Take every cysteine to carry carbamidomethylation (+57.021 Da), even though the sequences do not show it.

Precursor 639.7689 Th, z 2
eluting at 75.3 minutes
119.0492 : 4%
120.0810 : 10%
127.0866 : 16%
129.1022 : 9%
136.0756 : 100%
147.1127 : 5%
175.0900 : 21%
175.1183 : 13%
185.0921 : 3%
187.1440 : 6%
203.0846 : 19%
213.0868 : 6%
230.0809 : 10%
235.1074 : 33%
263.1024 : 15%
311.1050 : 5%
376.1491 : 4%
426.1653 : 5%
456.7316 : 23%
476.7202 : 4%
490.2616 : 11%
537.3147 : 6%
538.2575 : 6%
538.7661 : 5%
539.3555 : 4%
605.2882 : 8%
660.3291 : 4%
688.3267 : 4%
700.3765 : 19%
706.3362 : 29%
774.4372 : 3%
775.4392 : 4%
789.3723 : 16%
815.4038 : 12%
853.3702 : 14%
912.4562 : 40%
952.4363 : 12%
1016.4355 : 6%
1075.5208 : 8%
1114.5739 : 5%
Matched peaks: y1 = 175.1183 | y4 = 490.2616 | y5 = 605.2882 | y6 = 706.3362 | y7 = 853.3702 | y8 = 1016.4355 | b2 = 263.1024 | b3 = 426.1653 | y6-H2O = 688.3267 | y7-CH4SO = 789.3723 | y8-CH4SO = 952.4363 | a2 = 235.1074 | int. YM(ox) = 311.1050 | imm. F = 120.0810 | imm. Y = 136.0756
Shortlist:
1) DFYM(ox)TDS(fo)ISR, probability 45%
2) DFYM(ox)TDSIS(fo)R, probability 45%
The peaks do not settle the modification site.
Protein match: NADH-ubiquinone oxidoreductase 75 kDa subunit, mitochondrial (Ndufs1, Q91VD9)
Location: 693-702
Measured neutral mass: 1277.523 Da

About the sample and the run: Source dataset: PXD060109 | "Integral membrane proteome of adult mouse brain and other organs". The sample material stems from Mus musculus. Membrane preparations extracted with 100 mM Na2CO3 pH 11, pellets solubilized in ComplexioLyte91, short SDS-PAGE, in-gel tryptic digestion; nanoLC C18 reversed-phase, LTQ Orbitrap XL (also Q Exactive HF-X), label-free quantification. Conditions of this sample: genotype: wild type; material: heart; extract: integral membrane fraction (carbonate-extracted); time: adult. Protease: trypsin.